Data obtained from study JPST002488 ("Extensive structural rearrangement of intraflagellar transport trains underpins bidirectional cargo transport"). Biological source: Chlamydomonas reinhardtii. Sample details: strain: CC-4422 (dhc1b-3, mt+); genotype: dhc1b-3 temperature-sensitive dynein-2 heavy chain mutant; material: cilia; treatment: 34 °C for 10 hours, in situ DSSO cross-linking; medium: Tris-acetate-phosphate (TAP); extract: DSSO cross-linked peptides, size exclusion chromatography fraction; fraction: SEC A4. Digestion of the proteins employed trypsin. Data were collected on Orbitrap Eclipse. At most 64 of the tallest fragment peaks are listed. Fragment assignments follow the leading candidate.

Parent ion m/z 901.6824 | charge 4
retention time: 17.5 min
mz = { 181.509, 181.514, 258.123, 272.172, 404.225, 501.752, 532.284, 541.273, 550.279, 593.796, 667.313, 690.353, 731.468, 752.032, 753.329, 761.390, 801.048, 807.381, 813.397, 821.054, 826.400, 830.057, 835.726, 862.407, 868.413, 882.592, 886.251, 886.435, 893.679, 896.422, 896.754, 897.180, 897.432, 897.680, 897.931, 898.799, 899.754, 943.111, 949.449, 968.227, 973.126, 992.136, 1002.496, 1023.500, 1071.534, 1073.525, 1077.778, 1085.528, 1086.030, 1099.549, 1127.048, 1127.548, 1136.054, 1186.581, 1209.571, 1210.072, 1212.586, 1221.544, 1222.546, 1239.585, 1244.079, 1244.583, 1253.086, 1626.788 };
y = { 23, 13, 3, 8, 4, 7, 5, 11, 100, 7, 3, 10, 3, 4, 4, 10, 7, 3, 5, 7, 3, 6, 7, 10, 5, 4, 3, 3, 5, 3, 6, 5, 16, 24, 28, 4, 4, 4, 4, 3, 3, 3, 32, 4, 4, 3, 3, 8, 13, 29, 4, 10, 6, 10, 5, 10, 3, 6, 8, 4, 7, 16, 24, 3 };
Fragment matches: 550.279 y13++; 1002.496 y12; 1099.549 y13; 897.931 precursor-NH3++++ iso2; 897.680 precursor-NH3++++ iso1; 1253.086 b24++; 1244.583 b24-H2O++ iso1; 897.432 precursor-NH3++++; 1086.030 y24-H2O++; 541.273 y13-H2O++; 1127.548 b22-H2O++ iso1; 761.390 y9; 690.353 y8; 1210.072 b23++ iso1; 1186.581 y14; 1085.528 b21++; 1222.546 b11 iso1; 835.726 b24+++; 593.796 y14++; 1244.079 b24-H2O++; 501.752 y12++; 1136.054 b22++; 1221.544 b11; 1209.571 b23++; 813.397 b15++; 897.180 precursor-H2O++++; 532.284 y6; 404.225 y4; 1127.048 b22-H2O++; 753.329 b7; 667.313 y15++; 258.123 b2
Proposed sequence: WASSSPHPYAHPPPLPLGGGYTM(+15.99)SPPGSAGTGAGTAR
Confidence: high
Alternatives: none close
Chemical formula: C160H235N45O49S | Precursor mass error: +0.1 ppm | Intensity explained: 73% | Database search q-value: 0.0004 | Protein match: Polycystin cation channel PKD1/PKD2 domain-containing protein (CHLRE_13g569550v5, A0A2K3CZJ6) | Position in protein: 3976-4012 | Order not shown by the fragments: W1-A2, S3-H7, P8-H11, P12-L15, P16-Y21, P26-S28, G30-T31, G32-A33, G34-R37